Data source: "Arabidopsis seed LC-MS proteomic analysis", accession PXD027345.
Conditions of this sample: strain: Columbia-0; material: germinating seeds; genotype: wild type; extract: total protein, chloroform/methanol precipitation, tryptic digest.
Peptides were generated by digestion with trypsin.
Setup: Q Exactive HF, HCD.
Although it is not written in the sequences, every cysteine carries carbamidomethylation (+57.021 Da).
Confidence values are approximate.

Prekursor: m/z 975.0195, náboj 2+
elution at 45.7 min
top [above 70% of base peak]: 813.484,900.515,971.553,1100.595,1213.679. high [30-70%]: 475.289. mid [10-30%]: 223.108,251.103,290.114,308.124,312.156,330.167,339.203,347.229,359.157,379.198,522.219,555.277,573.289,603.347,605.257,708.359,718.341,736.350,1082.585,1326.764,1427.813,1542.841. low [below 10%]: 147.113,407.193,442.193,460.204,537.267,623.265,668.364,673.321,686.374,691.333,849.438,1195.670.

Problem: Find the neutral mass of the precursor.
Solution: In daltons, 1948.024, from (m/z − 1.00728) × 2.

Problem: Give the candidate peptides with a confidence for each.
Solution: YSGVDTLLEASPLQGATVK, probability 99%

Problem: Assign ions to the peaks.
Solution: 147.11 -> y1+, 347.23 -> y3+, 475.29 -> y5+, 603.35 -> y6+, 813.48 -> y8+, 900.52 -> y9+, 971.55 -> y10+, 1100.60 -> y11+, 1213.68 -> y12+, 1326.76 -> y13+, 1427.81 -> y14+, 1542.84 -> y15+, 251.10 -> b2+, 308.12 -> b3+, 407.19 -> b4+, 522.22 -> b5+, 623.27 -> b6+, 736.35 -> b7+, 849.44 -> b8+, 1082.59 -> y11-H2O+, 1195.67 -> y12-H2O+, 290.11 -> b3-H2O+, 605.26 -> b6-H2O+, 718.34 -> b7-H2O+, 223.11 -> a2+, 379.20 -> a4+, 708.36 -> a7+, 312.16 -> int DTL-H2O, 330.17 -> int DTL, 339.20 -> int PLQ, 359.16 -> int SGVD

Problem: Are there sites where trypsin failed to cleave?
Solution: There are none.

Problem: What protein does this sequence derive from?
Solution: Pollen Ole e 1 allergen and extensin family protein (At2g34700, A0A178W0Z3), residues 59 to 77; the same sequence is also encoded elsewhere (other genes: 2).

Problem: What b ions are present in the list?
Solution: b2, b3, b4, b5, b6, b7 and b8.

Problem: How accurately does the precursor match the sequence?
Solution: Against the calculated m/z of 975.0149, the error is +4.7 ppm.